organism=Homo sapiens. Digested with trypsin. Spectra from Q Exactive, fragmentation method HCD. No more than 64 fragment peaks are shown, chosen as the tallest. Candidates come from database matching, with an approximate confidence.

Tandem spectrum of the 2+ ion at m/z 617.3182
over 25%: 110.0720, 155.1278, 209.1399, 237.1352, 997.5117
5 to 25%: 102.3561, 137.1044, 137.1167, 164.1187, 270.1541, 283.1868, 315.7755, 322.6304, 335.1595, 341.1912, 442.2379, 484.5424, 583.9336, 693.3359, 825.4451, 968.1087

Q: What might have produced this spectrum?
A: {"HVGDLGNVTADK(+8)": "90%"}

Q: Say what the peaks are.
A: 155.1278 y1, 270.1541 y2, 341.1912 y3, 442.2379 y4, 825.4451 y8, 997.5117 y10, 237.1352 b2, 693.3359 b7, 137.1167 y1-H2O, 209.1399 a2, 110.0720 H immonium

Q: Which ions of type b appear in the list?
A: b2 and b7.

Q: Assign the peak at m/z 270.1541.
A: m/z 270.1541 is y2: the last 2 residues (DK), charge 1+.

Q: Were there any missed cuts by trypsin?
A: Count: 0.

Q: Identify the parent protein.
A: Superoxide dismutase [Cu-Zn] (SOD1, P00441), residues 81 to 92.